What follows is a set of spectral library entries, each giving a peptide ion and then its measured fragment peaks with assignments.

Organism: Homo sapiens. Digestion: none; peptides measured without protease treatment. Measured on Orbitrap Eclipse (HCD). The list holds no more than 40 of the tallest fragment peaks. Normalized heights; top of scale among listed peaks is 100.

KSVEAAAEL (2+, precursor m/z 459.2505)
102.055		9 <immonium E>
129.102		16
132.102		28 <y1>
149.045		72
167.056		19
173.092		5
197.129		9
201.087		8
209.012		8
221.085		100
225.043		83
227.022		9
239.095		31
243.134		21 <y2-H2O>
269.223		5
281.052		51
285.010		5
295.104		35
299.062		46
313.114		4
355.071		7
369.123		15
409.248		5
479.276		7
479.611		4
498.284		19
498.618		11
515.283		9 <b5>
530.635		8
530.969		5
568.310		4 <b6-H2O>
586.320		18 <b6>
629.362		4 <a7>
631.853		5
639.346		4 <b7-H2O>
640.362		5
657.357		19 <b7>
738.409		6
746.921		7
786.399		10 <b8>
Confidence: highly likely
Alternative assignments: TATAAVAAEL [less likely]

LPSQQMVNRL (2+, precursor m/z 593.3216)
110.071		14
129.102		52
136.076		12
140.118		11
157.097		5 <internal PS-CO>
173.128		5
183.149		18 <a2>
185.092		11 <internal PS>
211.144		11 <b2>
216.098		6 <internal SQ>
221.085		12
237.124		6
251.103		8
260.113		6
281.051		7
285.010		17
295.140		8 <internal PSQ-H2O>
313.151		9 <internal PSQ>
355.071		74
402.247		16 <y3>
435.735		7
441.211		7 <internal PSQQ>
471.236		6
480.242		11
501.316		18 <y4>
527.778		8 <b9^2>
528.272		14 <y9-NH3^2>
536.783		100 <y9^2>
584.324		9 <p-H2O^2>
622.332		5
632.356		32 <y5>
666.357		8
760.415		40 <y6>
794.454		6
862.424		5
871.445		6 <y7-NH3>
888.473		23 <y7>
958.484		7 <y8-NH3>
975.506		70 <y8>
1072.560		17 <y9>
Confidence: almost certain